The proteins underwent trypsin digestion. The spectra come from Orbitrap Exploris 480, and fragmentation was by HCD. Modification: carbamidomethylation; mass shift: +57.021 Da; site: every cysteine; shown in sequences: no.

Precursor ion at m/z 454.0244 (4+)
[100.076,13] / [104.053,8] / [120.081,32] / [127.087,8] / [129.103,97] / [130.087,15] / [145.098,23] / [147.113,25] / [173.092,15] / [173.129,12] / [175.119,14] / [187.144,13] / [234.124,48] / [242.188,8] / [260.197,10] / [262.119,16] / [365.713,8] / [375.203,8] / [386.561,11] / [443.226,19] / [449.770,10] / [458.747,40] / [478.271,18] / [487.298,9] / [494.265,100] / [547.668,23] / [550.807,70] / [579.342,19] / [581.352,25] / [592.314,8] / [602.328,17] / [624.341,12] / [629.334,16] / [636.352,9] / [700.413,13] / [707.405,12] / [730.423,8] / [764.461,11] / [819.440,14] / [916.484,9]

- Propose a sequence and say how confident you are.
  ATLKKNPLKNLNSMLK, high

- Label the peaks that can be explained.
  immonium M 104.053
y1-H2O+ 129.103
y1-NH3+ 130.087
a2+ 145.098
y1+ 147.113
b2+ 173.092
y2-H2O+ 242.188
y2+ 260.197
y10+++ 386.561
prec-NH3++++ 449.770
y4+ 478.271
y14+++ 547.668
y10++ 579.342
y15+++ 581.352
y5+ 592.314
y12++ 700.413
y13++ 764.461
y7+ 819.440
Likely co-fragmented peptide: NFLAGEKDNVVR, charge 3, m/z 454.58; its peaks: y1+ 175.119, b2+ 262.119, b3+ 375.203, y4+ 487.298, y5+ 602.328, y6+ 730.423, y8+ 916.484